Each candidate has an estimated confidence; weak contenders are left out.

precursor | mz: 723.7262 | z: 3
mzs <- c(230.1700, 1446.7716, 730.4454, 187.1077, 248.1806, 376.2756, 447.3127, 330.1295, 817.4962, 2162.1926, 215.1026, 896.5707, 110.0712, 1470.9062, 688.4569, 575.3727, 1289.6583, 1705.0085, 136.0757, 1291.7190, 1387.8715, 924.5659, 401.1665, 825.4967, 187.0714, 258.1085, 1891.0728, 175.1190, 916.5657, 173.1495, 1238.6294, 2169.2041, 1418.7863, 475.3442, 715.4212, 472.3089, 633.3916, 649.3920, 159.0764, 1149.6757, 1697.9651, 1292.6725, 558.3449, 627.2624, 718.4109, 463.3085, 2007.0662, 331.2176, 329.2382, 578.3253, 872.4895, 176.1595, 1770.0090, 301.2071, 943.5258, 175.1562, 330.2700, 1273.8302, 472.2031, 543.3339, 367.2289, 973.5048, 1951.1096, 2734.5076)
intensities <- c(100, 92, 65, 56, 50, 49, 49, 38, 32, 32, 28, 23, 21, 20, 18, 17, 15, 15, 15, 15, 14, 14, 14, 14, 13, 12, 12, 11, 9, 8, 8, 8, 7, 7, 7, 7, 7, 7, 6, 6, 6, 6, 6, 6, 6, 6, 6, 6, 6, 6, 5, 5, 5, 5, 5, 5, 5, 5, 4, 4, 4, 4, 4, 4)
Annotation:
| m/z | ion |
|---|---|
| 136.0757 | imm. Y |
| 187.1077 | a2+ |
| 215.1026 | b2+ |
| 230.1700 | whole tag |
| 258.1085 | internal DAA |
| 330.1295 | b3+ |
| 376.2756 | y1+ |
| 401.1665 | b4+ |
| 447.3127 | y2+ |
| 472.2031 | b5+ |
| 558.3449 | y3-NH3+ |
| 575.3727 | y3+ |
| 688.4569 | y4+ |
| 718.4109 | internal M[+15.9949]NK[+229.1629]V |
| 817.4962 | y5+ |
| 916.5657 | y6+ |
| 1273.8302 | y7+ |
| 1387.8715 | y8+ |
| 1470.9062 | y9-CH4SO+ |
| 1697.9651 | y10+ |
| 1705.0085 | y11-CH4SO+ |
| 1891.0728 | y13-CH4SO+ |
First choice: DVDAAYM[+15.9949]NK[+229.1629]VELQAK[+229.1629]
ID confidence: 99%
Other candidates: none close
PTMs: oxidation on M7, a TMT 6/10/11-plex tag on K9 and a TMT 6/10/11-plex tag on K15
Error: +0.7 ppm
Explained intensity: 49%
Cleavages seen: 12 of 14
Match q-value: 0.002
Precursor neutral mass: 2168.157 Da
Stretches of unproven order: D1-V2, Y6-M7

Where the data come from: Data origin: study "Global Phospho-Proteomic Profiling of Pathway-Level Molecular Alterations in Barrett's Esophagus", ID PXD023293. Taxon: Homo sapiens. The protease here was trypsin. Instrument: Q Exactive HF-X. Fragments with a clear isotope pattern were recalculated as singly charged ions.